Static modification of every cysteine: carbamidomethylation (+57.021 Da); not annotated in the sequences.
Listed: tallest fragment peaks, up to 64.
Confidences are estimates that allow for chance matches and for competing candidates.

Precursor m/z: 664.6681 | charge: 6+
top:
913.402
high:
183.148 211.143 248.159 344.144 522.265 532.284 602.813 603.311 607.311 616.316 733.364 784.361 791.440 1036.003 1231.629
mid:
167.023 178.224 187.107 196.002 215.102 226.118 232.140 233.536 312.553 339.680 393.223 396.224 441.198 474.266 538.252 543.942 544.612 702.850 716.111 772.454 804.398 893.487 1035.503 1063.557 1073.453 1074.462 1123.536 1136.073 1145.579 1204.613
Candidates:
* HAAIEFDEPIPSATALHLPLDDPQEAPDGYPIKADTK - fairly confident
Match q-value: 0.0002 | Source protein: LGFP repeat protein (MSMEG_2739, A0QVY4) | Residues: 739-775
Fragment assignments:
- y2, 248.159
- b4, 393.223
- internal PLDD, 441.198
- b5, 522.265
- internal PLDDP, 538.252
- y15+++, 543.942
- y11++, 602.813
- y11++ iso1, 603.311
- y13++, 702.850
- y7, 772.454
- b7, 784.361
- b8, 913.402
- y19++, 1035.503
- y19++ iso1, 1036.003
- b10, 1123.536
- y11, 1204.613
Probably co-isolated: DVEIQCTPELAQMEIGR (3+, m/z 663.65): b2 215.102, y2 232.140, b3 344.144, y4 474.266, y6 733.364, y7 804.398

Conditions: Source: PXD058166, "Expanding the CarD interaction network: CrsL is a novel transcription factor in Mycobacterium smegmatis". Origin (species): Mycolicibacterium smegmatis. Sample details: material: cells; genotype: wild type (untagged); time: stationary phase (24 h); medium: Middlebrook 7H9 with 0.2% glycerol and 0.05% Tween 80; extract: anti-FLAG immunoprecipitation eluate. Cleaved with trypsin. Mass spectrometer: Orbitrap Fusion Lumos. Fragmentation method: HCD.